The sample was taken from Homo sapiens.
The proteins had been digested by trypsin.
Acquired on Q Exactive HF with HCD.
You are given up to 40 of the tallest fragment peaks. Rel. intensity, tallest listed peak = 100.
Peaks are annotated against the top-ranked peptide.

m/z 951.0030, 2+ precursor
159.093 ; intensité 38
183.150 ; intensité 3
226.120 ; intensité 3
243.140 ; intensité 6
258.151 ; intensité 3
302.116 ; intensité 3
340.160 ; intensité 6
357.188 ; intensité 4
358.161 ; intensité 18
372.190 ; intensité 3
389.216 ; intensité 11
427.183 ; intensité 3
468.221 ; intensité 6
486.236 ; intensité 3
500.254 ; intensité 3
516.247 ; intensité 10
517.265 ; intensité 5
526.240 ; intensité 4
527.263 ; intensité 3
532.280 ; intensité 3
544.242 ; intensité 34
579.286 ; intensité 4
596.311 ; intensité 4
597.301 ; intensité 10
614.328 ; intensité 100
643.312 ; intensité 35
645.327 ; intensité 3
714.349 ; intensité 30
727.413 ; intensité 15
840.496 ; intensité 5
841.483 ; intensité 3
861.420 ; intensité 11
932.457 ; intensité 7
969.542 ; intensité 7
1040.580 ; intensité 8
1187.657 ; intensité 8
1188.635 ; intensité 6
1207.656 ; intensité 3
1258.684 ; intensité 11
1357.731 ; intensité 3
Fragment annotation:
159.09,Imm-W
226.12,int PQ
302.12,int DW
340.16,int PQN
358.16,b3
372.19,y3-17
389.22,y3
468.22,int PQNQ
500.25,y4-17
516.25,a4
544.24,b4
597.30,y5-17
614.33,y5
643.31,b5
714.35,b6
727.41,y6
840.50,y7
861.42,b7
932.46,b8
969.54,y8
1040.58,y9
1187.66,y10
1258.68,y11
What it could be:
1) (+27.99)-TIDWVAFAEIIPQNQK - 90%
Formula: C88H133N21O26
Calculated monoisotopic mass: 1899.9731 Da
Precursor mass error: +9.7 ppm
Cleavages seen: 10 of 15
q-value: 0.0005
Organism: Homo sapiens
Neutral mass: 1899.991 Da
Stretches of unproven order: T1-D3, P12-Q13, N14-K16